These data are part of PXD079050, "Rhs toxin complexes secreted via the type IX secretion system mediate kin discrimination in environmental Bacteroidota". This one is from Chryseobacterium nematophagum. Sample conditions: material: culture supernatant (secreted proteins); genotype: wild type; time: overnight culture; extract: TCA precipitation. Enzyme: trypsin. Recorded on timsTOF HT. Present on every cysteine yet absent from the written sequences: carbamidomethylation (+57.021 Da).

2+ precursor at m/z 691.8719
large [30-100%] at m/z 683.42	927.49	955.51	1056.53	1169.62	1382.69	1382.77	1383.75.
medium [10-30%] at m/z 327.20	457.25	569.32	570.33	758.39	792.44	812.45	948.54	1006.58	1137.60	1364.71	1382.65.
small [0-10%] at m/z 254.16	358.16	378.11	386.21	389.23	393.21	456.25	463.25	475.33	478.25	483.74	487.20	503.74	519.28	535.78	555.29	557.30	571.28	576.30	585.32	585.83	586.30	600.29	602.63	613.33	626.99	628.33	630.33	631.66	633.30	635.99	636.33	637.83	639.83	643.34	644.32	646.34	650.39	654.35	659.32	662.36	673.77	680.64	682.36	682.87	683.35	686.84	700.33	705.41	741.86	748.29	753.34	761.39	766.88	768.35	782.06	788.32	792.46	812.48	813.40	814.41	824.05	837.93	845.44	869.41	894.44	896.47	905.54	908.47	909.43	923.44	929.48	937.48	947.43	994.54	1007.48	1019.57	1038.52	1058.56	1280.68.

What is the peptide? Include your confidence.
NVIEDELLANPR - 99%

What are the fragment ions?
327.20 b3+; 358.16 internal-IED; 456.25 b4+; 457.25 y4+; 487.20 internal-IEDE; 570.33 y5+; 571.28 b5+; 576.30 y10-H2O++; 585.32 y10++; 682.87 p-H2O++; 683.35 p-NH3++; 683.42 y6+; 700.33 b6+; 812.45 y7+; 813.40 b7+; 908.47 b8-H2O+; 927.49 y8+; 1038.52 y9-H2O+; 1056.53 y9+; 1169.62 y10+

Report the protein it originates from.
NifU family protein (D1631_16100, A0A3M7L5M2), residues 80 to 91.